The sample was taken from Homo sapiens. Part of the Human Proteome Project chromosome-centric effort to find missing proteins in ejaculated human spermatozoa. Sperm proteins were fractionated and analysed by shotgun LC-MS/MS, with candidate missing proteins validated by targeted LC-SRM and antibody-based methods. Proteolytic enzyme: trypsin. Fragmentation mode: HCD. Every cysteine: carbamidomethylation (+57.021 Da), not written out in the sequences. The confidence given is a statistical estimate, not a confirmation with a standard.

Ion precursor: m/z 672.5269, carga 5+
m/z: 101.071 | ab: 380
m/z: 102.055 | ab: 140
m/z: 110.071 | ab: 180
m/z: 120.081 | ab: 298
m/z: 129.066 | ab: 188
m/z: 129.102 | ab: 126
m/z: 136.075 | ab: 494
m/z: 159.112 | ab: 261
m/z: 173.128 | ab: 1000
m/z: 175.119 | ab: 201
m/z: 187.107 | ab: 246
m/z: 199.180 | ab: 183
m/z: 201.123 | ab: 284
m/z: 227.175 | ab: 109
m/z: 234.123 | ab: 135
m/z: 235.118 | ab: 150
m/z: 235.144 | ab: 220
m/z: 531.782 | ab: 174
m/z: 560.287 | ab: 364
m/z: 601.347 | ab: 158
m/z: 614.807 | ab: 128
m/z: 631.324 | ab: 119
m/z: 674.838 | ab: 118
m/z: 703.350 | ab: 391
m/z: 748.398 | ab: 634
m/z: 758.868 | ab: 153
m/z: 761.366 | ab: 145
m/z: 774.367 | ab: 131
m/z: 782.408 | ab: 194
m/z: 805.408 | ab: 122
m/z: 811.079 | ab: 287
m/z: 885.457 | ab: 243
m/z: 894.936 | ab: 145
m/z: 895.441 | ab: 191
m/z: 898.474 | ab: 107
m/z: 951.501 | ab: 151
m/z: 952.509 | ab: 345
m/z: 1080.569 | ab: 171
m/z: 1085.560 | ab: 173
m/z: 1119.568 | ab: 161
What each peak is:
y1 175.119
y6 748.398
y7 885.457
y9 1119.568
y9(2+) 560.287
y11(2+) 631.324
y12(2+) 674.838
y13(2+) 703.350
y23(3+) 811.079
b2 201.123
y14-NH3(2+) 758.868
a2 173.128
int GA 129.066
int PH 235.118
int PPIHGV 601.347
imm Q 101.071
imm E 102.055
imm H 110.071
imm F 120.081
imm Y 136.075
Interpretation: TVGAEYCFPPIHGVPAEQGSAAPHHPFSLER - probable
Molecular formula: C151H220N42O44S
Calculated mass: 3357.5989 Da
Precursor error: -0.2 ppm
Intensity explained: 63%
Bonds covered: 9 of 30
From protein: 85/88 kDa calcium-independent phospholipase A2 (PLA2G6, O60733)
Protein's organism: Homo sapiens
Residues the ladder does not order: T1-V2, G3-F8, P9-Q18, P23-H24, P26-E30